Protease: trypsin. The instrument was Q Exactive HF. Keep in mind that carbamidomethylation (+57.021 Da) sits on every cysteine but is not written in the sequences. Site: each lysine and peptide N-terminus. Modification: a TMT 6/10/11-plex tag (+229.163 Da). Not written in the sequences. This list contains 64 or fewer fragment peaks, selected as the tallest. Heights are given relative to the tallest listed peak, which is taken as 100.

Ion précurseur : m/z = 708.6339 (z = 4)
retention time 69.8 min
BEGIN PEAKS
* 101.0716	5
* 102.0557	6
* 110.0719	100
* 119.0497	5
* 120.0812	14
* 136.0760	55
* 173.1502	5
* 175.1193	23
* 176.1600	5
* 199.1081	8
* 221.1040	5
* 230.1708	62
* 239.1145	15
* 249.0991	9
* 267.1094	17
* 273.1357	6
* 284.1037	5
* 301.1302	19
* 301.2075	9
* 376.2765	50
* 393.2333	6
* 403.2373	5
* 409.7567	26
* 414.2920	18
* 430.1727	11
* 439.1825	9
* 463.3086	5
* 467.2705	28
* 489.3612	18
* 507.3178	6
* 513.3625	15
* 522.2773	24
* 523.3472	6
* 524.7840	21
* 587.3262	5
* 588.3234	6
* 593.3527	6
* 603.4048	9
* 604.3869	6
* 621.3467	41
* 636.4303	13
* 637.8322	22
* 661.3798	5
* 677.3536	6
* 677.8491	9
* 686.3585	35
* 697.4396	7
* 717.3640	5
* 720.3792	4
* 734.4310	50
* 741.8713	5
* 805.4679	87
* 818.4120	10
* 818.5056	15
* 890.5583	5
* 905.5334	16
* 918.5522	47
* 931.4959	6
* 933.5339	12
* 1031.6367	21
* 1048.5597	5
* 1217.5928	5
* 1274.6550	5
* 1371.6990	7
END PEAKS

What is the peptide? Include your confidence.
YEVLALLYHEPPEDDKASQR, probability 99%

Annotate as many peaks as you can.
175.12 is y1, 818.51 is y5, 409.76 is y5^2, 933.53 is y6, 467.27 is y6^2, 1048.56 is y7, 524.78 is y7^2, 1274.66 is y9, 637.83 is y9^2, 1371.70 is y10, 686.36 is y10^2, 393.23 is b1, 522.28 is b2, 621.35 is b3, 734.43 is b4, 805.47 is b5, 918.55 is b6, 1031.64 is b7, 677.35 is y10-H2O^2, 677.85 is y10-NH3^2, 741.87 is y11-H2O^2, 593.35 is a3, 890.56 is a6, 239.11 is int(HE-CO), 249.10 is int(HE-H2O), 267.11 is int(HE), 273.14 is int(YH-CO), 301.13 is int(YH), 430.17 is int(YHE), 439.18 is int(PPED), 588.32 is int(DDK), 717.36 is int(EDDK), 101.07 is Imm-Q, 102.06 is Imm-E, 110.07 is Imm-H, 136.08 is Imm-Y, 230.17 is tag ion

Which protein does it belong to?
Calsequestrin-1 (Casq1, O09165), residues 64 to 83.

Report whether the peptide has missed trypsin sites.
1, on the C-terminal side of K16.

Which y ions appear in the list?
y1, y5, y6, y7, y9 and y10.

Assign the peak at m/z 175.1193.
m/z 175.1193 is assigned as y1, that is, the last residue (R), charge 1+.